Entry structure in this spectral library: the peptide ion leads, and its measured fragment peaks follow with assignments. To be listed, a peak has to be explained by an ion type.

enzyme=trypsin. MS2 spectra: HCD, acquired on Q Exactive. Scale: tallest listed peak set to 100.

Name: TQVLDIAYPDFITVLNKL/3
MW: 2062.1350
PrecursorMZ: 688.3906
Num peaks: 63
173.128 13 internal-TV-CO
183.113 6 internal-TV-H2O
185.165 9 internal-VL-CO
197.128 7 internal-IT-H2O
200.139 6 internal-QV-CO
201.123 28 internal-TV
202.119 5 a2
207.112 6 internal-AY-CO
212.103 10 b2-H2O
213.087 100 b2-NH3
213.159 11 internal-VL
215.139 7 internal-IT
228.134 15 internal-QV
229.118 14 internal-LD
230.113 94 b2
233.165 11 internal-FI-CO
235.108 9 internal-AY
243.145 44 internal-NK
260.197 42 y2
261.158 6 internal-FI
263.102 5 internal-DF
296.197 13 internal-ITV-H2O
300.155 18 internal-DIA
312.155 5 b3-NH3
314.207 11 internal-ITV
328.187 20 internal-VLD
329.181 48 b3
332.160 15 internal-AYP
342.202 12 internal-LDI
356.230 13 y3-H2O
357.213 10 y3-NH3
360.155 75 internal-PDF
374.240 36 y3
376.150 8 internal-YPD
413.238 9 internal-LDIA
428.248 7 internal-TVLN
441.271 5 internal-VLDI
442.266 11 b4
445.244 21 internal-IAYP
456.246 9 internal-QVLD
463.219 8 internal-DIAY
470.295 12 y4-NH3
473.239 19 internal-PDFI
487.324 37 y4
539.283 16 b5-H2O
557.292 32 b5
574.286 13 internal-PDFIT
580.340 19 y10^2
586.391 21 y5
653.356 5 b6-NH3
661.871 5 y11^2
670.377 14 b6
673.354 17 internal-PDFITV
713.419 5 a7
723.402 13 b7-H2O
741.415 30 b7
800.523 17 y7
904.477 15 b8
947.592 14 y8
1045.589 5 y9-NH3
1062.626 11 y9
1142.646 7 y10-NH3
1159.672 44 y10
Confidence in the match: near certain

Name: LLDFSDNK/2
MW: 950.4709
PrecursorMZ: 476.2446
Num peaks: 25
84.081 5 immonium K-NH3
86.097 100 immonium L/I
87.056 1 immonium N
88.040 1 immonium D
120.081 3 immonium F
129.102 11 y1-H2O
130.086 2 y1-NH3
147.113 4 y1
199.180 38 a2
201.123 1 internal-LD-CO
227.175 5 b2
229.118 1 internal-LD
235.107 4 internal-FS
244.129 2 y2-NH3
261.156 10 y2
263.102 3 internal-DF
342.202 1 b3
350.134 1 internal-DFS
376.183 2 y3
463.214 4 y4
465.161 1 internal-DFSD
610.283 5 y5
708.282 1 y6-NH3
725.309 15 y6
838.393 2 y7
Confidence in the match: near certain